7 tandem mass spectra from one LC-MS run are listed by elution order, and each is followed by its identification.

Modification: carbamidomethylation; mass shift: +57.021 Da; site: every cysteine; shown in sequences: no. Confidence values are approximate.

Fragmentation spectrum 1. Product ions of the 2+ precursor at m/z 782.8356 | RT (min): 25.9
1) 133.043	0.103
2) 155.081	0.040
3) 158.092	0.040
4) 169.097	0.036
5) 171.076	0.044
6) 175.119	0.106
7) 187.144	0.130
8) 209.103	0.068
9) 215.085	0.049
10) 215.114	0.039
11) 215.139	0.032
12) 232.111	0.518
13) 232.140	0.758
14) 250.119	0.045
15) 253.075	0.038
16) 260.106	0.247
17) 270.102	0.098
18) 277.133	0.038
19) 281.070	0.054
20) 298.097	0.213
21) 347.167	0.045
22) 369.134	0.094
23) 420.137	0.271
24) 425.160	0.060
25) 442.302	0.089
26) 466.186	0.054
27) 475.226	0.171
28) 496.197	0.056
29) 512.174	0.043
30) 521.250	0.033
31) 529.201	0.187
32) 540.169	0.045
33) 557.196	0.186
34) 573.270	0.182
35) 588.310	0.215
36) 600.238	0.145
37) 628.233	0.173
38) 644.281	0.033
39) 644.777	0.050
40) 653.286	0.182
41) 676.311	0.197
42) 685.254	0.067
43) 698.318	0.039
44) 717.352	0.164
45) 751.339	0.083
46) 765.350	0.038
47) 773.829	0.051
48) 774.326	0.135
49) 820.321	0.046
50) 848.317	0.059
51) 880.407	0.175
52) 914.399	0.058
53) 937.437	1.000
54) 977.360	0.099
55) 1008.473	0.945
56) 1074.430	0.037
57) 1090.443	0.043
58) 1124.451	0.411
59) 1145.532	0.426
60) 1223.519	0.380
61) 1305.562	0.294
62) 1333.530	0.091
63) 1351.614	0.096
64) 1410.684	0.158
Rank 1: CVCHAGYELGADGR
Estimated confidence: very strong
Mods: only the fixed ones
Calculated mass: 1563.6558 Da
Explained intensity: 76%
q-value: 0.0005
Order taken from the database: C1-V2, G10-A11
Peak annotations:
1) 133.043	0.103 (a1)
2) 155.081	0.040 (unassigned)
3) 158.092	0.040 (y1-NH3)
4) 169.097	0.036 (unassigned)
5) 171.076	0.044 (unassigned)
6) 175.119	0.106 (y1)
7) 187.144	0.130 (unassigned)
8) 209.103	0.068 (HA internal)
9) 215.085	0.049 (unassigned)
10) 215.114	0.039 (y2-NH3)
11) 215.139	0.032 (unassigned)
12) 232.111	0.518 (a2)
13) 232.140	0.758 (y2)
14) 250.119	0.045 (unassigned)
15) 253.075	0.038 (unassigned)
16) 260.106	0.247 (b2)
17) 270.102	0.098 (CH-CO internal)
18) 277.133	0.038 (unassigned)
19) 281.070	0.054 (unassigned)
20) 298.097	0.213 (CH internal)
21) 347.167	0.045 (y3)
22) 369.134	0.094 (CHA internal)
23) 420.137	0.271 (b3)
24) 425.160	0.060 (unassigned)
25) 442.302	0.089 (unassigned)
26) 466.186	0.054 (unassigned)
27) 475.226	0.171 (y5)
28) 496.197	0.056 (unassigned)
29) 512.174	0.043 (unassigned)
30) 521.250	0.033 (unassigned)
31) 529.201	0.187 (a4)
32) 540.169	0.045 (unassigned)
33) 557.196	0.186 (b4)
34) 573.270	0.182 (y11++)
35) 588.310	0.215 (y6)
36) 600.238	0.145 (a5)
37) 628.233	0.173 (b5)
38) 644.281	0.033 (y12-H2O++)
39) 644.777	0.050 (y12-NH3++)
40) 653.286	0.182 (y12++)
41) 676.311	0.197 (unassigned)
42) 685.254	0.067 (b6)
43) 698.318	0.039 (unassigned)
44) 717.352	0.164 (y7)
45) 751.339	0.083 (unassigned)
46) 765.350	0.038 (unassigned)
47) 773.829	0.051 (p-H2O++)
48) 774.326	0.135 (p-NH3++)
49) 820.321	0.046 (a7)
50) 848.317	0.059 (b7)
51) 880.407	0.175 (y8)
52) 914.399	0.058 (unassigned)
53) 937.437	1.000 (y9)
54) 977.360	0.099 (b8)
55) 1008.473	0.945 (y10)
56) 1074.430	0.037 (unassigned)
57) 1090.443	0.043 (b9)
58) 1124.451	0.411 (unassigned)
59) 1145.532	0.426 (y11)
60) 1223.519	0.380 (unassigned)
61) 1305.562	0.294 (y12)
62) 1333.530	0.091 (b12)
63) 1351.614	0.096 (unassigned)
64) 1410.684	0.158 (unassigned)

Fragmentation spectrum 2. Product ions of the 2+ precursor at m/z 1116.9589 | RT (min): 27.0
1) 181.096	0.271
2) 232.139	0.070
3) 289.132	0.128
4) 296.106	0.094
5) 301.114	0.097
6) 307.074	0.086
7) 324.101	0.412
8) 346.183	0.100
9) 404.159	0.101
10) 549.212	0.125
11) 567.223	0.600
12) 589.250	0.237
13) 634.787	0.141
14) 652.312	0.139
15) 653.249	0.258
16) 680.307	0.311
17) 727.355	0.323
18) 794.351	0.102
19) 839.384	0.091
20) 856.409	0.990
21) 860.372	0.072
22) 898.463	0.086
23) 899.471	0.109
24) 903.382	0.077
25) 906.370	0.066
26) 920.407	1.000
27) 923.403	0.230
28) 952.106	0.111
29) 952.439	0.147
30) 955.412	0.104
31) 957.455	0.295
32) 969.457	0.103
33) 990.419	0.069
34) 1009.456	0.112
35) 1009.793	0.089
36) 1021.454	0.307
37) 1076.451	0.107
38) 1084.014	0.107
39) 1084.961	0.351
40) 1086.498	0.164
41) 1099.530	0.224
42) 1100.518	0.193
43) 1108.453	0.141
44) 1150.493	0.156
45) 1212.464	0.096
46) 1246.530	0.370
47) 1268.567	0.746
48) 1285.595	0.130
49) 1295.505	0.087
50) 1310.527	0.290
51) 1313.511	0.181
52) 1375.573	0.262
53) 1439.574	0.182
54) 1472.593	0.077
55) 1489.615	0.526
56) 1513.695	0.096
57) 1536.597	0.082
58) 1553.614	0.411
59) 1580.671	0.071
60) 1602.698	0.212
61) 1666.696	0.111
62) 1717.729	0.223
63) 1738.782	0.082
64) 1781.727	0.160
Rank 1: YCKDINECETPGICM[Oxidation]NGR
Estimated confidence: very strong
Mods: oxidation on M15
Calculated mass: 2231.9068 Da
Explained intensity: 71%
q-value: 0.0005
Order taken from the database: Y1-C2, P11-I13, C14-M15, G17-R18
Peak annotations:
1) 181.096	0.271 (unassigned)
2) 232.139	0.070 (y2)
3) 289.132	0.128 (CK internal)
4) 296.106	0.094 (a2)
5) 301.114	0.097 (unassigned)
6) 307.074	0.086 (unassigned)
7) 324.101	0.412 (b2)
8) 346.183	0.100 (y3)
9) 404.159	0.101 (CKD internal)
10) 549.212	0.125 (b4-H2O)
11) 567.223	0.600 (b4)
12) 589.250	0.237 (y5-CH4SO)
13) 634.787	0.141 (unassigned)
14) 652.312	0.139 (a5)
15) 653.249	0.258 (y5)
16) 680.307	0.311 (b5)
17) 727.355	0.323 (unassigned)
18) 794.351	0.102 (b6)
19) 839.384	0.091 (unassigned)
20) 856.409	0.990 (y8-CH4SO)
21) 860.372	0.072 (unassigned)
22) 898.463	0.086 (unassigned)
23) 899.471	0.109 (unassigned)
24) 903.382	0.077 (y8-NH3)
25) 906.370	0.066 (b7-NH3)
26) 920.407	1.000 (y8)
27) 923.403	0.230 (unassigned)
28) 952.106	0.111 (unassigned)
29) 952.439	0.147 (unassigned)
30) 955.412	0.104 (y16++)
31) 957.455	0.295 (y9-CH4SO)
32) 969.457	0.103 (unassigned)
33) 990.419	0.069 (unassigned)
34) 1009.456	0.112 (unassigned)
35) 1009.793	0.089 (unassigned)
36) 1021.454	0.307 (y9)
37) 1076.451	0.107 (unassigned)
38) 1084.014	0.107 (unassigned)
39) 1084.961	0.351 (p-CH4SO++)
40) 1086.498	0.164 (y10-CH4SO)
41) 1099.530	0.224 (unassigned)
42) 1100.518	0.193 (unassigned)
43) 1108.453	0.141 (p-NH3++)
44) 1150.493	0.156 (y10)
45) 1212.464	0.096 (b9)
46) 1246.530	0.370 (y11-CH4SO)
47) 1268.567	0.746 (unassigned)
48) 1285.595	0.130 (unassigned)
49) 1295.505	0.087 (b10-H2O)
50) 1310.527	0.290 (y11)
51) 1313.511	0.181 (b10)
52) 1375.573	0.262 (y12-CH4SO)
53) 1439.574	0.182 (y12)
54) 1472.593	0.077 (unassigned)
55) 1489.615	0.526 (y13-CH4SO)
56) 1513.695	0.096 (unassigned)
57) 1536.597	0.082 (y13-NH3)
58) 1553.614	0.411 (y13)
59) 1580.671	0.071 (b13)
60) 1602.698	0.212 (y14-CH4SO)
61) 1666.696	0.111 (y14)
62) 1717.729	0.223 (y15-CH4SO)
63) 1738.782	0.082 (unassigned)
64) 1781.727	0.160 (y15)

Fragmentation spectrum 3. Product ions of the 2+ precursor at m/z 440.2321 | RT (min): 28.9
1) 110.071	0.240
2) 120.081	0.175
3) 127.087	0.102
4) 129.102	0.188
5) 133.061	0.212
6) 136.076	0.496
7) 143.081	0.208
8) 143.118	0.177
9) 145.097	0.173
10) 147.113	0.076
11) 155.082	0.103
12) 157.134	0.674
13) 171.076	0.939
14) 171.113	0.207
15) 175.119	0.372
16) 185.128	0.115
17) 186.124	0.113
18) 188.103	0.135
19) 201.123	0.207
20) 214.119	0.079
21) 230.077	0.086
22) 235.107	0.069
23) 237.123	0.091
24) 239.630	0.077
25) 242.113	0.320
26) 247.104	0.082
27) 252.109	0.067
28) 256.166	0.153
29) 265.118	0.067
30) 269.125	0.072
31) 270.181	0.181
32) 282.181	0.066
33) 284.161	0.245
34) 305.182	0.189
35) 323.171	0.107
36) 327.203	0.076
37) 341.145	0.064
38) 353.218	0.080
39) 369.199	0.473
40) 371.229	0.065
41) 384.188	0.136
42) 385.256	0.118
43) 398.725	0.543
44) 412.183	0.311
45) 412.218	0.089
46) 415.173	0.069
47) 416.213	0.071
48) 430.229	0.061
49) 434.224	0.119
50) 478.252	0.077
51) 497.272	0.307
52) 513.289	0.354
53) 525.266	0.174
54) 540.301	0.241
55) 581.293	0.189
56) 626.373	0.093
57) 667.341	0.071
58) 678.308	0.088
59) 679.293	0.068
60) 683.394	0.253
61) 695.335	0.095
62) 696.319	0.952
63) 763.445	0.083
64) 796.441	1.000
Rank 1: ALNFEGTK
Estimated confidence: strong
Mods: none
Calculated mass: 878.4498 Da
Explained intensity: 15%
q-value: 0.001
Order taken from the database: A1-L2, G6-T7
Peak annotations:
1) 110.071	0.240 (unassigned)
2) 120.081	0.175 (imm(F))
3) 127.087	0.102 (unassigned)
4) 129.102	0.188 (y1-H2O)
5) 133.061	0.212 (unassigned)
6) 136.076	0.496 (unassigned)
7) 143.081	0.208 (unassigned)
8) 143.118	0.177 (unassigned)
9) 145.097	0.173 (unassigned)
10) 147.113	0.076 (y1)
11) 155.082	0.103 (unassigned)
12) 157.134	0.674 (a2)
13) 171.076	0.939 (unassigned)
14) 171.113	0.207 (unassigned)
15) 175.119	0.372 (unassigned)
16) 185.128	0.115 (b2)
17) 186.124	0.113 (unassigned)
18) 188.103	0.135 (unassigned)
19) 201.123	0.207 (unassigned)
20) 214.119	0.079 (unassigned)
21) 230.077	0.086 (unassigned)
22) 235.107	0.069 (unassigned)
23) 237.123	0.091 (unassigned)
24) 239.630	0.077 (unassigned)
25) 242.113	0.320 (unassigned)
26) 247.104	0.082 (unassigned)
27) 252.109	0.067 (unassigned)
28) 256.166	0.153 (unassigned)
29) 265.118	0.067 (unassigned)
30) 269.125	0.072 (unassigned)
31) 270.181	0.181 (unassigned)
32) 282.181	0.066 (unassigned)
33) 284.161	0.245 (unassigned)
34) 305.182	0.189 (y3)
35) 323.171	0.107 (unassigned)
36) 327.203	0.076 (unassigned)
37) 341.145	0.064 (unassigned)
38) 353.218	0.080 (unassigned)
39) 369.199	0.473 (unassigned)
40) 371.229	0.065 (unassigned)
41) 384.188	0.136 (unassigned)
42) 385.256	0.118 (unassigned)
43) 398.725	0.543 (unassigned)
44) 412.183	0.311 (unassigned)
45) 412.218	0.089 (unassigned)
46) 415.173	0.069 (unassigned)
47) 416.213	0.071 (y4-H2O)
48) 430.229	0.061 (unassigned)
49) 434.224	0.119 (y4)
50) 478.252	0.077 (unassigned)
51) 497.272	0.307 (unassigned)
52) 513.289	0.354 (unassigned)
53) 525.266	0.174 (unassigned)
54) 540.301	0.241 (unassigned)
55) 581.293	0.189 (y5)
56) 626.373	0.093 (unassigned)
57) 667.341	0.071 (unassigned)
58) 678.308	0.088 (y6-NH3)
59) 679.293	0.068 (unassigned)
60) 683.394	0.253 (unassigned)
61) 695.335	0.095 (y6)
62) 696.319	0.952 (unassigned)
63) 763.445	0.083 (unassigned)
64) 796.441	1.000 (unassigned)

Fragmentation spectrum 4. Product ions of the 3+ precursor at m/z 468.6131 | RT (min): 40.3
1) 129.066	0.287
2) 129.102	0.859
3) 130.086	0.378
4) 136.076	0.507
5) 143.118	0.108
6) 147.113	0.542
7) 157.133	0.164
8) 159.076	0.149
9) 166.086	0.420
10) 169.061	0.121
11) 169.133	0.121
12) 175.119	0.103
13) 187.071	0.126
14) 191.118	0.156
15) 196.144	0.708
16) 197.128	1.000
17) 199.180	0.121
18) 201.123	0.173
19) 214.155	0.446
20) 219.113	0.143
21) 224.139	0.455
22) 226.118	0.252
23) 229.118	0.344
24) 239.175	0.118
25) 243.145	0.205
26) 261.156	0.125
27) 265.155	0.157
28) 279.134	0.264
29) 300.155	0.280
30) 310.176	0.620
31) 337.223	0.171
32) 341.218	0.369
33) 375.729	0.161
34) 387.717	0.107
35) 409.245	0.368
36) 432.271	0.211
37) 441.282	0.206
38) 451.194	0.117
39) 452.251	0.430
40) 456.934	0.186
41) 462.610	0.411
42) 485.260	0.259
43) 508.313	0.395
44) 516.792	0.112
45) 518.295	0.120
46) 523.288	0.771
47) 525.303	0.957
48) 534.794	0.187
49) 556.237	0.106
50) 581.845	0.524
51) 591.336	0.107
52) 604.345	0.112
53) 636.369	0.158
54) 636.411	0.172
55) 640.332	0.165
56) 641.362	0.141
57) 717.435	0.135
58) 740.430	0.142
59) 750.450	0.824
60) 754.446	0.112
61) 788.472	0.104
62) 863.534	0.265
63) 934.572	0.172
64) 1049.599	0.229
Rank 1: QIIDAINKVVYK
Estimated confidence: very strong
Mods: none
Calculated mass: 1402.8184 Da
Explained intensity: 63%
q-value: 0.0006
Order taken from the database: Q1-I2
Peak annotations:
1) 129.066	0.287 (unassigned)
2) 129.102	0.859 (y1-H2O)
3) 130.086	0.378 (y1-NH3)
4) 136.076	0.507 (imm(Y))
5) 143.118	0.108 (unassigned)
6) 147.113	0.542 (y1)
7) 157.133	0.164 (unassigned)
8) 159.076	0.149 (DA-CO internal)
9) 166.086	0.420 (unassigned)
10) 169.061	0.121 (unassigned)
11) 169.133	0.121 (unassigned)
12) 175.119	0.103 (unassigned)
13) 187.071	0.126 (DA internal)
14) 191.118	0.156 (unassigned)
15) 196.144	0.708 (unassigned)
16) 197.128	1.000 (unassigned)
17) 199.180	0.121 (unassigned)
18) 201.123	0.173 (ID-CO internal)
19) 214.155	0.446 (a2)
20) 219.113	0.143 (unassigned)
21) 224.139	0.455 (b2-H2O)
22) 226.118	0.252 (unassigned)
23) 229.118	0.344 (ID internal)
24) 239.175	0.118 (unassigned)
25) 243.145	0.205 (NK internal)
26) 261.156	0.125 (unassigned)
27) 265.155	0.157 (unassigned)
28) 279.134	0.264 (unassigned)
29) 300.155	0.280 (IDA internal)
30) 310.176	0.620 (y2)
31) 337.223	0.171 (b3-H2O)
32) 341.218	0.369 (unassigned)
33) 375.729	0.161 (y6++)
34) 387.717	0.107 (unassigned)
35) 409.245	0.368 (y3)
36) 432.271	0.211 (y7++)
37) 441.282	0.206 (NKVV internal)
38) 451.194	0.117 (unassigned)
39) 452.251	0.430 (b4-H2O)
40) 456.934	0.186 (unassigned)
41) 462.610	0.411 (p-H2O+++)
42) 485.260	0.259 (unassigned)
43) 508.313	0.395 (y4)
44) 516.792	0.112 (y9-NH3++)
45) 518.295	0.120 (unassigned)
46) 523.288	0.771 (b5-H2O)
47) 525.303	0.957 (y9++)
48) 534.794	0.187 (unassigned)
49) 556.237	0.106 (unassigned)
50) 581.845	0.524 (y10++)
51) 591.336	0.107 (unassigned)
52) 604.345	0.112 (unassigned)
53) 636.369	0.158 (b6-H2O)
54) 636.411	0.172 (y5)
55) 640.332	0.165 (unassigned)
56) 641.362	0.141 (unassigned)
57) 717.435	0.135 (unassigned)
58) 740.430	0.142 (unassigned)
59) 750.450	0.824 (y6)
60) 754.446	0.112 (unassigned)
61) 788.472	0.104 (unassigned)
62) 863.534	0.265 (y7)
63) 934.572	0.172 (y8)
64) 1049.599	0.229 (y9)

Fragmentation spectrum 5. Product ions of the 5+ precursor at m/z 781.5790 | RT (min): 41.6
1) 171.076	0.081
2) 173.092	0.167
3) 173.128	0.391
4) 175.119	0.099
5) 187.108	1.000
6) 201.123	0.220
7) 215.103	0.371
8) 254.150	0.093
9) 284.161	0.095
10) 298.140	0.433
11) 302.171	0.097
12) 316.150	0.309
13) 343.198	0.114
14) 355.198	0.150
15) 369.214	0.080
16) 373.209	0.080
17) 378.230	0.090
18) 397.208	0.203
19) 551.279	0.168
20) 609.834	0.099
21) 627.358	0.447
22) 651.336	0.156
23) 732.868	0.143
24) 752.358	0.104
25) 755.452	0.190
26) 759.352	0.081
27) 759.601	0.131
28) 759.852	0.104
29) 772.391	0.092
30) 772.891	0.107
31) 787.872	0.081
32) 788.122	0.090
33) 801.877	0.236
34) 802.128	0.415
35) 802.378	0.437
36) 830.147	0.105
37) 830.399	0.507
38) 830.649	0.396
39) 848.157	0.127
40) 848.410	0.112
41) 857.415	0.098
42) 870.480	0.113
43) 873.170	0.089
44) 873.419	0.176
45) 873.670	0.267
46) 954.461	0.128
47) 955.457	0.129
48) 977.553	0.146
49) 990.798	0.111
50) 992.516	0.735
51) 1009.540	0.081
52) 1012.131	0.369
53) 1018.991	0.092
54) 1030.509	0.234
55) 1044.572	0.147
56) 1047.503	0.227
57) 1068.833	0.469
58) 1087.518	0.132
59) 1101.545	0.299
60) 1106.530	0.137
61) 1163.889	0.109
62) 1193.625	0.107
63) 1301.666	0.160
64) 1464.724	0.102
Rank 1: DVTVTAIGIGDM[Oxidation]FHEKHESENLYSIACDKPQQVR
Estimated confidence: very strong
Mods: oxidation on M12
Calculated mass: 3902.8567 Da
Explained intensity: 60%
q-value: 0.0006
Order taken from the database: D1-V2, T5-A6, G8-E15, S19-L22, S24-I25, P30-V33
Peak annotations:
1) 171.076	0.081 (unassigned)
2) 173.092	0.167 (TA internal)
3) 173.128	0.391 (VT-CO internal)
4) 175.119	0.099 (y1)
5) 187.108	1.000 (a2)
6) 201.123	0.220 (VT internal)
7) 215.103	0.371 (b2)
8) 254.150	0.093 (unassigned)
9) 284.161	0.095 (TVT-H2O internal)
10) 298.140	0.433 (b3-H2O)
11) 302.171	0.097 (TVT internal)
12) 316.150	0.309 (b3)
13) 343.198	0.114 (TAIG internal)
14) 355.198	0.150 (unassigned)
15) 369.214	0.080 (unassigned)
16) 373.209	0.080 (TVTA internal)
17) 378.230	0.090 (y6++)
18) 397.208	0.203 (b4-H2O)
19) 551.279	0.168 (y9++)
20) 609.834	0.099 (unassigned)
21) 627.358	0.447 (y5)
22) 651.336	0.156 (y11++)
23) 732.868	0.143 (y12++)
24) 752.358	0.104 (unassigned)
25) 755.452	0.190 (y6)
26) 759.352	0.081 (unassigned)
27) 759.601	0.131 (unassigned)
28) 759.852	0.104 (unassigned)
29) 772.391	0.092 (unassigned)
30) 772.891	0.107 (unassigned)
31) 787.872	0.081 (unassigned)
32) 788.122	0.090 (unassigned)
33) 801.877	0.236 (b15++)
34) 802.128	0.415 (unassigned)
35) 802.378	0.437 (b15++ iso1)
36) 830.147	0.105 (unassigned)
37) 830.399	0.507 (unassigned)
38) 830.649	0.396 (unassigned)
39) 848.157	0.127 (unassigned)
40) 848.410	0.112 (unassigned)
41) 857.415	0.098 (b16-NH3++)
42) 870.480	0.113 (unassigned)
43) 873.170	0.089 (unassigned)
44) 873.419	0.176 (unassigned)
45) 873.670	0.267 (unassigned)
46) 954.461	0.128 (y16++)
47) 955.457	0.129 (unassigned)
48) 977.553	0.146 (unassigned)
49) 990.798	0.111 (unassigned)
50) 992.516	0.735 (unassigned)
51) 1009.540	0.081 (unassigned)
52) 1012.131	0.369 (b27+++)
53) 1018.991	0.092 (y17++)
54) 1030.509	0.234 (y8)
55) 1044.572	0.147 (unassigned)
56) 1047.503	0.227 (unassigned)
57) 1068.833	0.469 (y27+++)
58) 1087.518	0.132 (y18++)
59) 1101.545	0.299 (y9)
60) 1106.530	0.137 (y28+++)
61) 1163.889	0.109 (y30+++)
62) 1193.625	0.107 (unassigned)
63) 1301.666	0.160 (y11)
64) 1464.724	0.102 (y12)

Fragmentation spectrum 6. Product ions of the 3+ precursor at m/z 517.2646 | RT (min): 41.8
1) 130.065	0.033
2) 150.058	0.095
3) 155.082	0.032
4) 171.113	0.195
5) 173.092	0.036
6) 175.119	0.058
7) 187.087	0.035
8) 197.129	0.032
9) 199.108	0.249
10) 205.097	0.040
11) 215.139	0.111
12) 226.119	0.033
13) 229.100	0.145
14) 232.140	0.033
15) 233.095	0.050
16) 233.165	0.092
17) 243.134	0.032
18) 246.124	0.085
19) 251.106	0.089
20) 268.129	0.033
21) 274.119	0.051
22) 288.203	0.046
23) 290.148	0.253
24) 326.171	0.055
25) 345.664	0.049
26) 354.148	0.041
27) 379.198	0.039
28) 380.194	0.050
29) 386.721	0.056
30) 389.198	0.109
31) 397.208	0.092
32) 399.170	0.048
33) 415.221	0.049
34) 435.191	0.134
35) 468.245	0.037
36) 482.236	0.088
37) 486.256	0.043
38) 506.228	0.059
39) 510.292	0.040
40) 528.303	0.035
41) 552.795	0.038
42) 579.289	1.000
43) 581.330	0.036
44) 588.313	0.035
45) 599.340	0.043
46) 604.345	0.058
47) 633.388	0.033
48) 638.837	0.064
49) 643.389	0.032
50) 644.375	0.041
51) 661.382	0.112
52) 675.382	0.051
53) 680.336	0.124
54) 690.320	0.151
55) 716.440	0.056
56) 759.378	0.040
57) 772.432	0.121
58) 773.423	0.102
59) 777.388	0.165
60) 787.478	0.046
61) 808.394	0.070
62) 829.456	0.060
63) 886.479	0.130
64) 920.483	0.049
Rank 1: SWTAADMAAQITKR
Estimated confidence: strong
Mods: none
Calculated mass: 1548.7719 Da
Explained intensity: 8%
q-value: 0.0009
Order taken from the database: S1-W2, A5-M7, A9-K13
Peak annotations:
1) 130.065	0.033 (unassigned)
2) 150.058	0.095 (unassigned)
3) 155.082	0.032 (unassigned)
4) 171.113	0.195 (unassigned)
5) 173.092	0.036 (unassigned)
6) 175.119	0.058 (y1)
7) 187.087	0.035 (unassigned)
8) 197.129	0.032 (unassigned)
9) 199.108	0.249 (unassigned)
10) 205.097	0.040 (unassigned)
11) 215.139	0.111 (unassigned)
12) 226.119	0.033 (unassigned)
13) 229.100	0.145 (unassigned)
14) 232.140	0.033 (unassigned)
15) 233.095	0.050 (unassigned)
16) 233.165	0.092 (unassigned)
17) 243.134	0.032 (unassigned)
18) 246.124	0.085 (a2)
19) 251.106	0.089 (unassigned)
20) 268.129	0.033 (unassigned)
21) 274.119	0.051 (b2)
22) 288.203	0.046 (unassigned)
23) 290.148	0.253 (unassigned)
24) 326.171	0.055 (unassigned)
25) 345.664	0.049 (unassigned)
26) 354.148	0.041 (unassigned)
27) 379.198	0.039 (unassigned)
28) 380.194	0.050 (unassigned)
29) 386.721	0.056 (unassigned)
30) 389.198	0.109 (unassigned)
31) 397.208	0.092 (unassigned)
32) 399.170	0.048 (unassigned)
33) 415.221	0.049 (unassigned)
34) 435.191	0.134 (unassigned)
35) 468.245	0.037 (unassigned)
36) 482.236	0.088 (unassigned)
37) 486.256	0.043 (unassigned)
38) 506.228	0.059 (unassigned)
39) 510.292	0.040 (unassigned)
40) 528.303	0.035 (unassigned)
41) 552.795	0.038 (y10++)
42) 579.289	1.000 (unassigned)
43) 581.330	0.036 (unassigned)
44) 588.313	0.035 (y11++)
45) 599.340	0.043 (unassigned)
46) 604.345	0.058 (unassigned)
47) 633.388	0.033 (unassigned)
48) 638.837	0.064 (y12++)
49) 643.389	0.032 (unassigned)
50) 644.375	0.041 (unassigned)
51) 661.382	0.112 (unassigned)
52) 675.382	0.051 (unassigned)
53) 680.336	0.124 (unassigned)
54) 690.320	0.151 (unassigned)
55) 716.440	0.056 (y6)
56) 759.378	0.040 (unassigned)
57) 772.432	0.121 (unassigned)
58) 773.423	0.102 (unassigned)
59) 777.388	0.165 (unassigned)
60) 787.478	0.046 (y7)
61) 808.394	0.070 (unassigned)
62) 829.456	0.060 (unassigned)
63) 886.479	0.130 (unassigned)
64) 920.483	0.049 (unassigned)

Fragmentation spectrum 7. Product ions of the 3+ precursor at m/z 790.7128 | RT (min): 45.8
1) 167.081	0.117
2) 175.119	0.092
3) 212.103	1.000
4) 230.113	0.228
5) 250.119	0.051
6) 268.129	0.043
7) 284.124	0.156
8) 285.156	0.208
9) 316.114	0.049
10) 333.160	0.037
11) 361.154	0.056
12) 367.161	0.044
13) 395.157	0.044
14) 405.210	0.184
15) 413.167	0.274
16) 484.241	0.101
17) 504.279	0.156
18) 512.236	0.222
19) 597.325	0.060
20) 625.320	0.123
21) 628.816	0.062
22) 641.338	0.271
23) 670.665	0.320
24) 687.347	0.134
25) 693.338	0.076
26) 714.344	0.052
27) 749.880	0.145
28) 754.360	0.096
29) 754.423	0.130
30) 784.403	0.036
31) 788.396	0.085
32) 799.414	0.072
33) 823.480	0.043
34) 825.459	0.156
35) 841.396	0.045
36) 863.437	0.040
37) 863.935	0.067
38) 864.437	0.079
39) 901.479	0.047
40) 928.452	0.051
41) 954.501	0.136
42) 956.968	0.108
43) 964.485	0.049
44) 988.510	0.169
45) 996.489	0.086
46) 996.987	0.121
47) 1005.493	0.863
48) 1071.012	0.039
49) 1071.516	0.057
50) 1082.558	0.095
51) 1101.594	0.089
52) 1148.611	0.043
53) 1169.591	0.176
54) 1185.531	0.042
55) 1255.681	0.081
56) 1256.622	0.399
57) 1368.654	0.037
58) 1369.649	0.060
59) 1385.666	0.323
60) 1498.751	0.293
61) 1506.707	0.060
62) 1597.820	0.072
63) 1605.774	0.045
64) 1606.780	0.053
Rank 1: GTAMPGEEVLESSQEALHVTER
Estimated confidence: very strong
Mods: none
Calculated mass: 2369.1169 Da
Explained intensity: 74%
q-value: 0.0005
Order taken from the database: G1-A3, T20-E21
Peak annotations:
1) 167.081	0.117 (unassigned)
2) 175.119	0.092 (y1)
3) 212.103	1.000 (b3-H2O)
4) 230.113	0.228 (b3)
5) 250.119	0.051 (unassigned)
6) 268.129	0.043 (unassigned)
7) 284.124	0.156 (PGE internal)
8) 285.156	0.208 (unassigned)
9) 316.114	0.049 (GEE internal)
10) 333.160	0.037 (a4)
11) 361.154	0.056 (b4)
12) 367.161	0.044 (unassigned)
13) 395.157	0.044 (unassigned)
14) 405.210	0.184 (y3)
15) 413.167	0.274 (PGEE internal)
16) 484.241	0.101 (unassigned)
17) 504.279	0.156 (y4)
18) 512.236	0.222 (PGEEV internal)
19) 597.325	0.060 (unassigned)
20) 625.320	0.123 (PGEEVL internal)
21) 628.816	0.062 (y11++)
22) 641.338	0.271 (y5)
23) 670.665	0.320 (unassigned)
24) 687.347	0.134 (unassigned)
25) 693.338	0.076 (y12++)
26) 714.344	0.052 (y19+++)
27) 749.880	0.145 (y13++)
28) 754.360	0.096 (unassigned)
29) 754.423	0.130 (y6)
30) 784.403	0.036 (unassigned)
31) 788.396	0.085 (unassigned)
32) 799.414	0.072 (y14++)
33) 823.480	0.043 (unassigned)
34) 825.459	0.156 (y7)
35) 841.396	0.045 (unassigned)
36) 863.437	0.040 (unassigned)
37) 863.935	0.067 (y15++)
38) 864.437	0.079 (y15++ iso1)
39) 901.479	0.047 (unassigned)
40) 928.452	0.051 (y16++)
41) 954.501	0.136 (y8)
42) 956.968	0.108 (y17++)
43) 964.485	0.049 (unassigned)
44) 988.510	0.169 (unassigned)
45) 996.489	0.086 (y18-H2O++)
46) 996.987	0.121 (y18-NH3++)
47) 1005.493	0.863 (y18++)
48) 1071.012	0.039 (y19++)
49) 1071.516	0.057 (y19++ iso1)
50) 1082.558	0.095 (y9)
51) 1101.594	0.089 (unassigned)
52) 1148.611	0.043 (unassigned)
53) 1169.591	0.176 (y10)
54) 1185.531	0.042 (unassigned)
55) 1255.681	0.081 (unassigned)
56) 1256.622	0.399 (y11)
57) 1368.654	0.037 (unassigned)
58) 1369.649	0.060 (unassigned)
59) 1385.666	0.323 (y12)
60) 1498.751	0.293 (y13)
61) 1506.707	0.060 (unassigned)
62) 1597.820	0.072 (y14)
63) 1605.774	0.045 (unassigned)
64) 1606.780	0.053 (unassigned)

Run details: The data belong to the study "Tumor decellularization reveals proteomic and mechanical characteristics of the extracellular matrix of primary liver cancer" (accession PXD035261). Organism: Homo sapiens. Enzyme used for proteolysis: trypsin. Instrument: Orbitrap Fusion Lumos (fragmentation by HCD).